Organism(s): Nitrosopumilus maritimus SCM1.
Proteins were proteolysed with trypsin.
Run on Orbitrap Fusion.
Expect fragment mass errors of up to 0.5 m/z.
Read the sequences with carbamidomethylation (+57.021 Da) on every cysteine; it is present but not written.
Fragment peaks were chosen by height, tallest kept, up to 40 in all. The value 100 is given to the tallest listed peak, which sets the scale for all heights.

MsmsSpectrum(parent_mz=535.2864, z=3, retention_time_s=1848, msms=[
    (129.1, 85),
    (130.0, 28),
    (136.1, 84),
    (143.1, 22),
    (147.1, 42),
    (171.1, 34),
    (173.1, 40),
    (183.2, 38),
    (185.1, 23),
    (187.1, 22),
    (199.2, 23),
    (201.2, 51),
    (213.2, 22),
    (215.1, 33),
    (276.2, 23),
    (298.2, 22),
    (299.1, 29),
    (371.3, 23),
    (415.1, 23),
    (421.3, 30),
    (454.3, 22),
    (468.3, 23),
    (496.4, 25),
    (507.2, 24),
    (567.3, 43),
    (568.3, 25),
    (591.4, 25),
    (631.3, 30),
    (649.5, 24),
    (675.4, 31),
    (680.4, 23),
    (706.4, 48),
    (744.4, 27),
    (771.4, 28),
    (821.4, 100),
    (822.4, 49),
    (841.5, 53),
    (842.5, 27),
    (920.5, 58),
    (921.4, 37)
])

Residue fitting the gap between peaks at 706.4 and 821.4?
The difference is 115.0, which corresponds to aspartate (D), residue mass 115.0.

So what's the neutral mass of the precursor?
Multiplying (m/z − 1.00728) by 3 gives a neutral mass of 1602.837 Da.

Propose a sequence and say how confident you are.
#1 VATVITVVDDSEVEK	very strong, 99%

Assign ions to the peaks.
129.1 [y1-18], 143.1 [a2], 147.1 [y1], 171.1 [b2], 276.2 [y2], 371.3 [b4], 507.2 [b10^2], 591.4 [y5], 706.4 [y6], 821.4 [y7], 822.4 [y7 iso1], 920.5 [y8], 921.4 [y8 iso1]

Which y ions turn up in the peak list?
y1, y2, y5, y6, y7 and y8.